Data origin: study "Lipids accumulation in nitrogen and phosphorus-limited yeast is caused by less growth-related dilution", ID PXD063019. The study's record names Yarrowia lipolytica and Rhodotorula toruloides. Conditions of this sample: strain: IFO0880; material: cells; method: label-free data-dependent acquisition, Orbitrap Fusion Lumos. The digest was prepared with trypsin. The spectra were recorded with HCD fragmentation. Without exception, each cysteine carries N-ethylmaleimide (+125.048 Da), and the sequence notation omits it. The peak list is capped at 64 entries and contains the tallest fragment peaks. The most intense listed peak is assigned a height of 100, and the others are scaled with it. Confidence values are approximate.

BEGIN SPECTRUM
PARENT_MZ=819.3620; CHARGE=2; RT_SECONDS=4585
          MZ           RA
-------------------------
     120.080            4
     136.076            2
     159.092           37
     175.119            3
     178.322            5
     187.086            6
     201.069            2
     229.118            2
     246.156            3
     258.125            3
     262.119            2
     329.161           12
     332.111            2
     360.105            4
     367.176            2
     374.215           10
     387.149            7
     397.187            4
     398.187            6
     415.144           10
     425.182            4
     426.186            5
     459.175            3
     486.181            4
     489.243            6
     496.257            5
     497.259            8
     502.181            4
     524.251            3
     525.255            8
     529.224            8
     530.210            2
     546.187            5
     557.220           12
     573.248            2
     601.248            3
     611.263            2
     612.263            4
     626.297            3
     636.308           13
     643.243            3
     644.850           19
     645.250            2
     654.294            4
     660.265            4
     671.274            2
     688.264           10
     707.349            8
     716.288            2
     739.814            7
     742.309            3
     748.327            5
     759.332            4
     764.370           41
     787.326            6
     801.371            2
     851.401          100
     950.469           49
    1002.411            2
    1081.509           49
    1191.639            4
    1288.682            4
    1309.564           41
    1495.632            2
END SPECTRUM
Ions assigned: 120.080: F immonium, 159.092: W immonium, 175.119: y1, 246.156: y2, 258.125: internal AW, 329.161: b3, 332.111: internal CM-28, 360.105: internal CM, 374.215: y3, 387.149: internal WC-28, 415.144: internal WC, 459.175: internal CMV, 486.181: internal AWC, 489.243: y4, 529.224: a4, 546.187: internal WCM, 557.220: b4, 636.308: y5, 645.250: internal WCMV, 660.265: a5, 688.264: b5, 707.349: y6, 739.814: y12-17(2+), 748.327: y12(2+), 759.332: a6, 764.370: y7, 787.326: b6, 851.401: y8, 950.469: y9, 1002.411: b9, 1081.509: y10, 1309.564: y11, 1495.632: y12
Call: AAWCMVSGAFDQAR (99%)
Mods: only the fixed ones
Molecular formula: C71H104N20O21S2
Precursor error: -1.9 ppm
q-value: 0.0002
From protein: BY PROTMAP: gi|472580707|gb|EMS18485.1| Pol II transcription elongation factor [Rhodosporidium toruloides NP11] gi|647402933|emb|CDR49121.1| RHTO0S23e01068g1_1 [Rhodosporidium toruloides] (FGENESH: predicted gene_1.53, A0A0K3C6C1)
Species: Rhodotorula toruloides
Neutral mass: 1636.709 Da
Order taken from the database: none